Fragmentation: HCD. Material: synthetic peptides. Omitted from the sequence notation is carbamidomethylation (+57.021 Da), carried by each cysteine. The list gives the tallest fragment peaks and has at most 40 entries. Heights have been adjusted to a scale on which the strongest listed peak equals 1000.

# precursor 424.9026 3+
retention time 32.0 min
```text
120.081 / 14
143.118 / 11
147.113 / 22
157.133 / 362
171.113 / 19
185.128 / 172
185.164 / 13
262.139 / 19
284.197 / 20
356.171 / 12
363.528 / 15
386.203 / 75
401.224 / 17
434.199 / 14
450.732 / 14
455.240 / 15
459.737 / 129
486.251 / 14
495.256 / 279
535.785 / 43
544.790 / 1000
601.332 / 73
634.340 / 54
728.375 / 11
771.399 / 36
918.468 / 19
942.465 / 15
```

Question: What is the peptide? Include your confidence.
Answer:
- ALVAFHSTALDK [0.99]

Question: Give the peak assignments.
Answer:
mz,ion
120.081,imm F
143.118,int VA-CO
147.113,y1
157.133,a2
171.113,int VA
185.128,b2
262.139,y2
284.197,b3
356.171,int AFH
363.528,y10³⁺
386.203,y7²⁺
401.224,y11³⁺
450.732,y8-H2O²⁺
455.240,int VAFH
459.737,y8²⁺
486.251,y9-H2O²⁺
495.256,y9²⁺
535.785,y10-H2O²⁺
544.790,y10²⁺
601.332,y11²⁺
634.340,y6
771.399,y7
918.468,y8